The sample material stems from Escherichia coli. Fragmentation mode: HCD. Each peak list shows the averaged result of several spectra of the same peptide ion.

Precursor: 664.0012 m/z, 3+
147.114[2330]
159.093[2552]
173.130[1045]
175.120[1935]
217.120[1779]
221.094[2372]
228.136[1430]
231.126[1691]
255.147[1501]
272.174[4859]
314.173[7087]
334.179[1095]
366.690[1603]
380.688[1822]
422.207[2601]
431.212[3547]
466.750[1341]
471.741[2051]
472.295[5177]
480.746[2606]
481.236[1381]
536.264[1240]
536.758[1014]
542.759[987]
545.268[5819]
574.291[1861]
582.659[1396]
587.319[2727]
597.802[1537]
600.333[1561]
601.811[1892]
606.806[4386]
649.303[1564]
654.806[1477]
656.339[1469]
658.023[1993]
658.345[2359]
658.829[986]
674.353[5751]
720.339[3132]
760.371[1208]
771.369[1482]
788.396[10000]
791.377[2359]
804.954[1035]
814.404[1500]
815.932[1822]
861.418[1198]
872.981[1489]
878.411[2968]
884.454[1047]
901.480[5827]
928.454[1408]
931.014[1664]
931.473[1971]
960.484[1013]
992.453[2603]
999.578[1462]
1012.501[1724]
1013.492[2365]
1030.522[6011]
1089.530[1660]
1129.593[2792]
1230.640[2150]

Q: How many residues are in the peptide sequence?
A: A total of 17 residues.

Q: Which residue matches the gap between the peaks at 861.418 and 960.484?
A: The residue matching the gap of 99.066 is valine (V), residue mass 99.068.

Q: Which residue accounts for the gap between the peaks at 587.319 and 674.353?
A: The distance between the peaks is 87.034, which fits the residue mass of serine (S), 87.032.

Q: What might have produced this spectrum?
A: KHNGHWTVELNSDSIPR
Match confidence: 99%

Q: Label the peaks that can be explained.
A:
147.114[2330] unknown
159.093[2552] immonium W
173.130[1045] unknown
175.120[1935] y1
217.120[1779] unknown
221.094[2372] unknown
228.136[1430] y4-17^2
231.126[1691] unknown
255.147[1501] y2-17
272.174[4859] y2
314.173[7087] unknown
334.179[1095] unknown
366.690[1603] unknown
380.688[1822] b6^2
422.207[2601] b7-18^2
431.212[3547] b7^2
466.750[1341] unknown
471.741[2051] b8-18^2
472.295[5177] y4
480.746[2606] b8^2
481.236[1381] unknown
536.264[1240] b9-18^2
536.758[1014] b9-17^2
542.759[987] unknown
545.268[5819] b9^2
574.291[1861] b5
582.659[1396] unknown
587.319[2727] y5
597.802[1537] unknown
600.333[1561] unknown
601.811[1892] b10^2
606.806[4386] unknown
649.303[1564] unknown
654.806[1477] unknown
656.339[1469] y6-18
658.023[1993] unknown
658.345[2359] unknown
658.829[986] b11^2
674.353[5751] y6
720.339[3132] unknown
760.371[1208] b6
771.369[1482] y7-17
788.396[10000] y7
791.377[2359] unknown
804.954[1035] unknown
814.404[1500] unknown
815.932[1822] unknown
861.418[1198] b7
872.981[1489] unknown
878.411[2968] unknown
884.454[1047] y8-17
901.480[5827] y8
928.454[1408] unknown
931.014[1664] unknown
931.473[1971] unknown
960.484[1013] b8
992.453[2603] unknown
999.578[1462] unknown
1012.501[1724] unknown
1013.492[2365] y9-17
1030.522[6011] y9
1089.530[1660] b9
1129.593[2792] y10
1230.640[2150] y11